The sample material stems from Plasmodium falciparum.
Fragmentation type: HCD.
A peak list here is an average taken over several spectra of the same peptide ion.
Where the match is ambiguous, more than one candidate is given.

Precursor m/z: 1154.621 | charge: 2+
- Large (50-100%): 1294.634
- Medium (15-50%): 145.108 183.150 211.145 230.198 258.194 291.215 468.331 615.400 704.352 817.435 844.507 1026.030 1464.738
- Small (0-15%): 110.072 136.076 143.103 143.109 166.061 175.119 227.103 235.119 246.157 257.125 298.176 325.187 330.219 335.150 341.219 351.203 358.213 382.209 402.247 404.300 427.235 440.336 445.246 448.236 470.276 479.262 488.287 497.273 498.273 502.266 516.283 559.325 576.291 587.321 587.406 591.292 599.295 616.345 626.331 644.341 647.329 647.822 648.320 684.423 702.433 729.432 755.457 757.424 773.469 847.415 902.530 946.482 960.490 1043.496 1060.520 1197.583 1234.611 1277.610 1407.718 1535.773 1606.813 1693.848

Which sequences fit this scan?
[iTRAQ4plex]-IPLFSAAGLPHNEIGAQIC[Carbamidomethyl]R (confidence 0.99)

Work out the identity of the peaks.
[(110.072, "Imm-H"), (145.108, "tag ion"), (175.119, "y_1+"), (183.150, "int. PL-CO"), (211.145, "int. PL"), (230.198, "a_1+"), (235.119, "int. PH"), (257.125, "int. GAQ"), (258.194, "b_1+"), (335.150, "y_2+"), (358.213, "int. PLF"), (440.336, "a_3+"), (445.246, "int. PLFS"), (448.236, "y_3+"), (468.331, "b_3+"), (516.283, "int. PLFSA"), (576.291, "y_4+"), (587.321, "int. PLFSAA"), (587.406, "a_4+"), (591.292, "int. PHNEI"), (599.295, "y_10++"), (615.400, "b_4+"), (647.329, "y_5+"), (647.822, "y_11++"), (648.320, "int. PHNEIG"), (684.423, "b_5-H2O+"), (702.433, "b_5+"), (704.352, "y_6+"), (755.457, "b_6-H2O+"), (773.469, "b_6+"), (817.435, "y_7+"), (844.507, "b_7+"), (946.482, "y_8+"), (1026.030, "y_19++"), (1043.496, "y_9-NH3+"), (1060.520, "y_9+"), (1197.583, "y_10+"), (1277.610, "y_11-NH3+"), (1294.634, "y_11+"), (1407.718, "y_12+"), (1464.738, "y_13+"), (1535.773, "y_14+"), (1606.813, "y_15+"), (1693.848, "y_16+")]

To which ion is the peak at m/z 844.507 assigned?
The m/z 844.507 peak is b_7+, meaning the first 7 residues (IPLFSAA), charge 1+.

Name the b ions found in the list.
b1, b3, b4, b5, b6 and b7.

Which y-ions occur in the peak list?
y1, y2, y3, y4, y5, y6, y7, y8, y9, y10, y11, y12, y13, y14, y15, y16 and y19.